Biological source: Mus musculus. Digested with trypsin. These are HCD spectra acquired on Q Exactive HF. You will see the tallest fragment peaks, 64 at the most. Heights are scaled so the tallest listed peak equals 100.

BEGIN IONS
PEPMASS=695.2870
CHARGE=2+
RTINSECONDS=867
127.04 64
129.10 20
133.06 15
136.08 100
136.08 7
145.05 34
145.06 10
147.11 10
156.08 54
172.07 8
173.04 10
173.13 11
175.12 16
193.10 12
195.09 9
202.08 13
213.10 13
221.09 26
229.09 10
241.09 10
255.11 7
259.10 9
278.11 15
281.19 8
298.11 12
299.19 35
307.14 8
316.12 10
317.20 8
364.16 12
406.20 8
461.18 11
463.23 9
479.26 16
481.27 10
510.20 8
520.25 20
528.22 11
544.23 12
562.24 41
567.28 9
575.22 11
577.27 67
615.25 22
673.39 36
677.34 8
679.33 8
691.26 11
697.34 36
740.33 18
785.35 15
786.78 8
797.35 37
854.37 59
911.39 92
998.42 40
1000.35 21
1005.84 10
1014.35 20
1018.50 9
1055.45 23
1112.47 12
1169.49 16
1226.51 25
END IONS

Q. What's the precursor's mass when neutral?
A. 1388.559 Da, where the mass equals 2 times (m/z − 1.00728).

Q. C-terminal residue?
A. Arginine (R)

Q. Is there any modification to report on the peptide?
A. No, none to report.

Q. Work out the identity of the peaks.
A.
| m/z | ion |
|---|---|
| 175.12 | y1 +R |
| 406.20 | y4 +SGS |
| 463.23 | y5 +G |
| 520.25 | y6 +G |
| 577.27 | y7 +G |
| 740.33 | y8 +Y |
| 797.35 | y9 +G |
| 854.37 | y10 +G |
| 911.39 | y11 +G |
| 998.42 | y12 +S |
| 1055.45 | y13 +G |
| 1112.47 | y14 +G |
| 1169.49 | y15 +G |
| 1226.51 | y16 +G |
| 221.09 | b2 +YG |
| 278.11 | b3 +G |
| 461.18 | b6-H2O |
| 575.22 | b8-H2O |
| 193.10 | a2 |
| 145.06 | GS internal |
| 172.07 | GGG internal |
| 202.08 | GGS internal |
| 229.09 | GGGG internal |
| 259.10 | GGGS internal |
| 136.08 | immonium Y |

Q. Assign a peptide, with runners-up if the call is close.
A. {"YGGGGSGGGYGGGSGSR": "99%"}

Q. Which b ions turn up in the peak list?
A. b2 and b3.

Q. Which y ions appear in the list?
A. y1, y4, y5, y6, y7, y8, y9, y10, y11, y12, y13, y14, y15 and y16.

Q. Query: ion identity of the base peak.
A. m/z 136.08 is immonium Y: the immonium ion of tyrosine.

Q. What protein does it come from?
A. Keratin, type I cytoskeletal 9 (KRT9, P35527, Homo sapiens), residues 497 to 513.